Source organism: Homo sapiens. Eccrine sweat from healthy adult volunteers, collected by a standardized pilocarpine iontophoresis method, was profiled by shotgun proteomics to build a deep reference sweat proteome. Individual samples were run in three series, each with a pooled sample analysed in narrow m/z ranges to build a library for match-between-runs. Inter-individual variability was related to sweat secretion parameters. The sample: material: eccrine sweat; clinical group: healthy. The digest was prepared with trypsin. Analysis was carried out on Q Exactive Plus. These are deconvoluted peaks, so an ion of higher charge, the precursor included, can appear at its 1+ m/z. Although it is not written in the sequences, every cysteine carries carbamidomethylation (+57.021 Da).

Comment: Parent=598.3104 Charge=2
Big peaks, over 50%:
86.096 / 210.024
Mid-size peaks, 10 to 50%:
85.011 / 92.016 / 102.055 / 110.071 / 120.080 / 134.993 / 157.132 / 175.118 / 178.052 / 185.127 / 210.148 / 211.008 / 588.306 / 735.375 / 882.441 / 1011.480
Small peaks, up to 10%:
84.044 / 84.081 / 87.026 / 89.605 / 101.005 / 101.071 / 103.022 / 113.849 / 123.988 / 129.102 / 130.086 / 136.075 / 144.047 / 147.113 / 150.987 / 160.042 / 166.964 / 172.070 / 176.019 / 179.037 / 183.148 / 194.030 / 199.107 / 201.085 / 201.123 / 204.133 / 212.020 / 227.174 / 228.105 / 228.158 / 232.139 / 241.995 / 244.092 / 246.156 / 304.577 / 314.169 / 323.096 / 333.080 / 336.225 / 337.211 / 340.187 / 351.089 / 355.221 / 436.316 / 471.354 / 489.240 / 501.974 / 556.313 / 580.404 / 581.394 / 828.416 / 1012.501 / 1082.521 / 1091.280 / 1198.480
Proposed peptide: LAEFFVNEAR (0.99)
Elemental formula: C55H82N14O16; Monoisotopic mass: 1194.6033 Da; Error: +2.4 ppm; Bond coverage: 8 of 9; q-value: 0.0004; Protein: Gamma-glutamyl hydrolase (GGH, Q92820); Position in protein: 271-280; Organism: Homo sapiens; Neutral mass: 1194.606 Da
Peak assignments: [(175.118, "y1"), (246.156, "y2"), (489.240, "y4"), (588.306, "y5"), (735.375, "y6"), (882.441, "y7"), (1011.480, "y8"), (1082.521, "y9"), (185.127, "b2"), (314.169, "b3"), (157.132, "a2"), (84.044, "imm(E-H2O)"), (86.096, "imm(L/I)"), (102.055, "imm(E)"), (120.080, "imm(F)")]